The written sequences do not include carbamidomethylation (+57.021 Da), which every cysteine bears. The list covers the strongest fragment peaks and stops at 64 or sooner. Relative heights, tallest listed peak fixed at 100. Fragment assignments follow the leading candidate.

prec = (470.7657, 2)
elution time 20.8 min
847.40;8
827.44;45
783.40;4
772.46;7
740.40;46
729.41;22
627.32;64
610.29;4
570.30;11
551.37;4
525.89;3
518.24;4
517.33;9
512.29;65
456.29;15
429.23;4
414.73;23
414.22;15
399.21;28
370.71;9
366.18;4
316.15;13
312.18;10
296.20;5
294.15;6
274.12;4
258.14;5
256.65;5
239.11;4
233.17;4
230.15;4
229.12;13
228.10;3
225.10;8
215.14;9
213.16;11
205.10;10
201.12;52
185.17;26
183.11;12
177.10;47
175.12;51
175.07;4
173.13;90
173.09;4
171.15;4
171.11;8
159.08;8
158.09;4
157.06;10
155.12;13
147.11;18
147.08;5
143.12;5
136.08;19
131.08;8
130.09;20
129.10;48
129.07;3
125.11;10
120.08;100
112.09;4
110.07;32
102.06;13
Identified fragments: a2 (173.13), y4 (512.29), y5 (627.32), b2 (201.12), y1 (175.12), y6 (740.40), y7 (827.44), immonium H (110.07), y3 (399.21), y7^2+ (414.22), int(SLD) (316.15), int(LD) (229.12), b2-H2O (183.11), y2 (312.18), y6^2+ (370.71), int(SH) (225.10), y4^2+ (256.65), b3-H2O (296.20), y1-NH3 (158.09), b4 (429.23), y5-NH3 (610.29), immonium R-NH3 (112.09)
Proposed peptides: {"LSLDLSHR": 0.99}
PTMs: none
Molecular formula: C40H69N13O13
Monoisotopic mass: 939.5138 Da
Intensity explained: 51%
Backbone bonds with an ion: 7 of 7
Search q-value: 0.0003

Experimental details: The specimen is from Homo sapiens. Recorded for this sample: strain: 5-8F nasopharyngeal carcinoma cell line; material: cell lysate; health: nasopharyngeal carcinoma; extract: anti-EphA2 co-immunoprecipitate, SDS-PAGE in-gel tryptic digest. The protein sample was treated with trypsin for digestion. The fragmentation method was HCD, and the measurements were made on Q Exactive.